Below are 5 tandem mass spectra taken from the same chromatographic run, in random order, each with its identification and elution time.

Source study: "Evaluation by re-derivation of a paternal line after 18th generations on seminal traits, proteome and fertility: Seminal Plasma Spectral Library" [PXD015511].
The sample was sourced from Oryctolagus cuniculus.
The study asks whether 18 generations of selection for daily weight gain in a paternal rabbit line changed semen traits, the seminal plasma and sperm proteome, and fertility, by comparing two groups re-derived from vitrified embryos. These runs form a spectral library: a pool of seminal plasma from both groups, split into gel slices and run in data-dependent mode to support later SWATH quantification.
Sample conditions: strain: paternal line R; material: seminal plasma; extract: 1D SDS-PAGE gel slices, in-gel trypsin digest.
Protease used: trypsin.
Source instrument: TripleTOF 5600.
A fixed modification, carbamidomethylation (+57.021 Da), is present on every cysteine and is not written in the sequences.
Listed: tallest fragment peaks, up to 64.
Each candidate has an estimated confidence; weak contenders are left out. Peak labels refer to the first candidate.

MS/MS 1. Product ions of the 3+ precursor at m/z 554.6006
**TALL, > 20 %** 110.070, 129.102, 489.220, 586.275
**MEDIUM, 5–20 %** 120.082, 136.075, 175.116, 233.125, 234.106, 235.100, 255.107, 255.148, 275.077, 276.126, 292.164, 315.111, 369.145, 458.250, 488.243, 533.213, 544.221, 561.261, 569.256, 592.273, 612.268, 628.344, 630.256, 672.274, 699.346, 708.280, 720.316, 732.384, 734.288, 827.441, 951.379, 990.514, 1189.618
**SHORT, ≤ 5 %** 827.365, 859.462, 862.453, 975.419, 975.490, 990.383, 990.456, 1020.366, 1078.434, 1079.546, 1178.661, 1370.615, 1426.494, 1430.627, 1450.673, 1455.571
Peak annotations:
- Y immonium, 136.075
- y1, 175.116
- y2-NH3, 255.148
- internal-YK, 292.164
- internal-PGC, 315.111
- y4, 489.220
- b5, 544.221
- y5-NH3, 569.256
- y5, 586.275
- b6, 672.274
- internal-PNCAQY, 734.288
- y7, 827.441
- y8, 990.514
- y10, 1189.618
Top candidate: TPNCAQYKLPGCPR [0.99]
RT (min): 21.9

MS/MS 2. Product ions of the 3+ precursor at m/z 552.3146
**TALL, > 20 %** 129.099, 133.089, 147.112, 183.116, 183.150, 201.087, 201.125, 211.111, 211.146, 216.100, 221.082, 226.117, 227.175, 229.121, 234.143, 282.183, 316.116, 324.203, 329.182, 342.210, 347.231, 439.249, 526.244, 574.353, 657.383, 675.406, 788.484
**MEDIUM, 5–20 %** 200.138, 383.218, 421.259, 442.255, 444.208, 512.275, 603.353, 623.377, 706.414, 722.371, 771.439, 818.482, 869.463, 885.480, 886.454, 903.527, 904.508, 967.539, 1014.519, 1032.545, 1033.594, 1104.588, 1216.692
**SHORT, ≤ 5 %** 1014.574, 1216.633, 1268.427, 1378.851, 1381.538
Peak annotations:
- y1, 147.112
- a2, 201.125
- b2-H2O, 211.111
- b2, 229.121
- y2, 234.143
- internal-PLA, 282.183
- internal-AED, 316.116
- internal-ITN, 329.182
- y3, 347.231
- b4, 439.249
- internal-DITN, 444.208
- y5, 574.353
- b6, 623.377
- y6-H2O, 657.383
- y6, 675.406
- y7, 788.484
- y8, 903.527
- y9, 1032.545
- y11, 1216.692
Top candidate: EVLPLAEDITNILSK [0.99]
RT (min): 59.3

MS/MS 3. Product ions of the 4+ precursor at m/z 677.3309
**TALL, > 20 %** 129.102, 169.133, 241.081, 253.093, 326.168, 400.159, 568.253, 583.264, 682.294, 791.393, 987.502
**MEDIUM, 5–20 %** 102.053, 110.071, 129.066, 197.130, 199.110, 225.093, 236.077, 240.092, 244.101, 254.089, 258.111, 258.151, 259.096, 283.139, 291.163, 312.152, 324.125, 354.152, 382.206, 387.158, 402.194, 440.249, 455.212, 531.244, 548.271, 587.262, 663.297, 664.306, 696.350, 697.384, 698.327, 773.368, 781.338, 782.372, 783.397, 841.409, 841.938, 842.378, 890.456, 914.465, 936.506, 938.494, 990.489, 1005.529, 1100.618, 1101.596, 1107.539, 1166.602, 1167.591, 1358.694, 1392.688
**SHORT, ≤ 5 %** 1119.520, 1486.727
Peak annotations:
- H immonium, 110.071
- y1-H2O, 129.102
- internal-PV-CO, 169.133
- internal-PV, 197.130
- b2, 253.093
- internal-EQ, 258.111
- internal-PAN, 283.139
- y3, 291.163
- internal-PVE, 326.168
- internal-PANV, 382.206
- b3, 400.159
- y4-H2O, 402.194
- internal-PVKD, 440.249
- b8²⁺, 455.212
- y5-NH3, 531.244
- y5, 548.271
- b5, 568.253
- y6, 663.297
- b6, 682.294
- y7-H2O, 773.368
- y7, 791.393
- y15²⁺, 841.938
- y8, 890.456
- y9, 987.502
- y13, 1486.727
Top candidate: DHFPANVQDPVEEQIPVKDQEGSK [0.99]
RT (min): 31.4

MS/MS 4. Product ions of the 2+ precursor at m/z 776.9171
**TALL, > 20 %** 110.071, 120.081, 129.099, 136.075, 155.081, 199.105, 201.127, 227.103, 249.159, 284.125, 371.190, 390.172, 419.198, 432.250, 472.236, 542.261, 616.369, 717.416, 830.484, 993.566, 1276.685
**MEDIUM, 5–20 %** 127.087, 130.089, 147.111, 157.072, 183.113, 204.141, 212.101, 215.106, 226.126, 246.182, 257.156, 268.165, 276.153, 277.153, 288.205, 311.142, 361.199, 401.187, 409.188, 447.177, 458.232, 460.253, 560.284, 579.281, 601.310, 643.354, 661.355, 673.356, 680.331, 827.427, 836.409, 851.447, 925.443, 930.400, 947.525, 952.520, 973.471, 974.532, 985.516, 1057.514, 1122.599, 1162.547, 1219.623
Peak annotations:
- y1-NH3, 130.089
- Y immonium, 136.075
- y1, 147.111
- y2, 246.182
- a2, 249.159
- internal-LGP, 268.165
- b2, 277.153
- internal-GPE, 284.125
- internal-AIAD, 371.190
- y4, 432.250
- b5-H2O, 542.261
- y6, 616.369
- y7, 717.416
- y8, 830.484
- b7, 836.409
- y9, 993.566
- y10, 1122.599
- y12, 1276.685
Top candidate: YLGPEYLTAIADVK [0.99]
RT (min): 46.1

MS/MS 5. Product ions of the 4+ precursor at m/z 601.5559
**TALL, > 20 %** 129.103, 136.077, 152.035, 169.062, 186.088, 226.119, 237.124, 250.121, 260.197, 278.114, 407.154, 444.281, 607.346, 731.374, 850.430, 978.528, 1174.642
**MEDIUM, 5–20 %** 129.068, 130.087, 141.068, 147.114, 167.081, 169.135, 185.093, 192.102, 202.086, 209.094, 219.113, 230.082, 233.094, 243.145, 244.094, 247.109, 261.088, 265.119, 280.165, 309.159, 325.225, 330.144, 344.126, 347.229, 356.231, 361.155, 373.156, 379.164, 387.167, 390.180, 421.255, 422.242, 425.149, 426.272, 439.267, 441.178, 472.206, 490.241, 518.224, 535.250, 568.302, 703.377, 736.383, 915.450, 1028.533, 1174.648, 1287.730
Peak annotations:
- y1-H2O, 129.103
- y1-NH3, 130.087
- Y immonium, 136.077
- y1, 147.114
- b2-NH3, 169.062
- b2, 186.088
- y2, 260.197
- internal-PVK, 325.225
- y3, 347.229
- internal-NKL, 356.231
- internal-TYN, 379.164
- internal-M[+15.9949]NK, 390.180
- internal-NEY, 407.154
- internal-NYM[+15.9949], 425.149
- y4-H2O, 426.272
- internal-PVKN, 439.267
- internal-YNY, 441.178
- y4, 444.281
- internal-KNEY, 535.250
- y5, 607.346
- internal-PVKNEY, 731.374
- y6, 736.383
- y7, 850.430
- y8, 978.528
- y10, 1174.648
- y11, 1287.730
Top candidate: GQTYNYM[+15.9949]NKLPVKNEYPSIK [0.99]
RT (min): 27.2